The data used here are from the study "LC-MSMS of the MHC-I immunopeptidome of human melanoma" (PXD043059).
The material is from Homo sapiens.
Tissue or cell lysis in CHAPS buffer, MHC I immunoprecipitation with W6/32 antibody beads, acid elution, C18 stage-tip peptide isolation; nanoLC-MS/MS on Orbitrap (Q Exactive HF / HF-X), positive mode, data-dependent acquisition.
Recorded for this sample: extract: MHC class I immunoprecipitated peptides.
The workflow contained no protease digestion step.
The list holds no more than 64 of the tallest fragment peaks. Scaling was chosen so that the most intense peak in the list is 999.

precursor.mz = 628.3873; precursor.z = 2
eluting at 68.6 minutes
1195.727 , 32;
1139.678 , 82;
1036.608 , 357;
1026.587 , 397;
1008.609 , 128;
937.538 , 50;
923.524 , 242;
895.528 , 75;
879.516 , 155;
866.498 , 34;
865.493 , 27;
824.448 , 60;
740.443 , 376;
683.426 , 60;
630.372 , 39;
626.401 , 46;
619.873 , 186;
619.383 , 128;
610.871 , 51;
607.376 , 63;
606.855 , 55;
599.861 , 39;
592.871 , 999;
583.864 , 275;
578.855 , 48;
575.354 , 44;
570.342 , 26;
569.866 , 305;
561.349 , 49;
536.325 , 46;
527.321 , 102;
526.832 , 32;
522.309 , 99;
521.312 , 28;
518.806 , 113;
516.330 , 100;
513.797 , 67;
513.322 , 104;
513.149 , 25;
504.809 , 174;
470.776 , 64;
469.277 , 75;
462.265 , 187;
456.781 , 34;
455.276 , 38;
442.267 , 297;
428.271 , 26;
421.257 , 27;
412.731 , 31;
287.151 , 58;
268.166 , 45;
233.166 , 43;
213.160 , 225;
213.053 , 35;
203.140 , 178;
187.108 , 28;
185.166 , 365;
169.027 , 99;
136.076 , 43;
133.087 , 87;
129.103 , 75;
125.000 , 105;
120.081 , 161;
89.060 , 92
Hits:
- VLFRGGPRGLLA - 99%
Modified residues: none
Chemical formula: C58H98N18O13
Theoretical neutral mass: 1254.7561 Da
Precursor mass error: +3.2 ppm
Organism: Homo sapiens
Observed mass: 1254.760 Da
Marked peaks: 1026.587 = y10-NH3, 740.443 = y8, 185.166 = a2, 1036.608 = b10-NH3, 442.267 = b8²⁺, 583.864 = b11²⁺, 923.524 = b9-NH3, 213.160 = b2, 462.265 = b9-NH3²⁺, 619.873 = precursor-NH3²⁺, 203.140 = y2, 120.081 = imm(F), 879.516 = y9-NH3, 619.383 = precursor-H2O²⁺, 518.806 = b10-NH3²⁺, 527.321 = b10²⁺, 516.330 = b4, 522.309 = y10²⁺, 1139.678 = y11-NH3, 513.797 = y10-NH3²⁺, 470.776 = b9²⁺, 683.426 = y7, 578.855 = y11²⁺, 626.401 = y6, 575.354 = b11-NH3²⁺, 630.372 = b6, 866.498 = b8-NH3, 570.342 = y11-NH3²⁺